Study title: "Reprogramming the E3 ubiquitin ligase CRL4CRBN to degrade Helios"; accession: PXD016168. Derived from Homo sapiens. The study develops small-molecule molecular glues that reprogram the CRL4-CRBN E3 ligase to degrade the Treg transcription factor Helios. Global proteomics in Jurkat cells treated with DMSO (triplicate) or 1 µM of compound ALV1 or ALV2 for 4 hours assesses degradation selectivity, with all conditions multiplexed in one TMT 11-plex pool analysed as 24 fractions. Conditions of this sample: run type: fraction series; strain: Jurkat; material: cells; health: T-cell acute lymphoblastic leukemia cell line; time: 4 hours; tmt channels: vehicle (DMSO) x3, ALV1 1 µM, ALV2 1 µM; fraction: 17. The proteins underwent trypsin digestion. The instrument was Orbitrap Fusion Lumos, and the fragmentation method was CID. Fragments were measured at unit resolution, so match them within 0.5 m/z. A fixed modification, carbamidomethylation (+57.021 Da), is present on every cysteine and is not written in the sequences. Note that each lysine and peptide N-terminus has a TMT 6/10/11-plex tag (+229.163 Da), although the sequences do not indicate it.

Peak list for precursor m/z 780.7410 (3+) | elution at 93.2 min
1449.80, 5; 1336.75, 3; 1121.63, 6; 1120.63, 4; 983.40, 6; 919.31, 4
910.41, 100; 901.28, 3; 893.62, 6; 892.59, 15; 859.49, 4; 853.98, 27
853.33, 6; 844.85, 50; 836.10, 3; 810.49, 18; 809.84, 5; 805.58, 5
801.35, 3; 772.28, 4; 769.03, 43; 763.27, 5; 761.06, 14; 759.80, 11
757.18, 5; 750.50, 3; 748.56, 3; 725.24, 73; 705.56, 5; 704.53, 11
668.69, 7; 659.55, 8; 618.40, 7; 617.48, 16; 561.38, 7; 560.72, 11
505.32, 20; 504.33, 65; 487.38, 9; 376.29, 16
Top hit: QEDQENFSQISTSIQK
Est. probability: 99%
Other candidates: none
Modifications: only the fixed ones | Monoisotopic mass: 2339.2011 Da | Explained intensity: 63% | Bonds covered: 8 of 15 | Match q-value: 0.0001 | From protein: Protein NPAT (NPAT, Q14207) | Organism: Homo sapiens | Measured neutral mass: 2339.201 Da | Residues the ladder does not order: Q1-E5, N6-F7, S8-I10
What each peak is: 376.29 y1, 504.33 y2, 617.48 y3, 704.53 y4, 805.58 y5, 892.59 y6, 859.49 b5, 1120.63 b7, 560.72 b7^2, 725.24 b10^2, 659.55 b9-18^2, 809.84 b12-18^2, 910.41 b14-18^2, 487.38 b2 or y2-17, 759.80 b11-18^2 or b11-17^2, 505.32 y2 13C, 618.40 y3 13C, 705.56 y4 13C, 893.62 y6 13C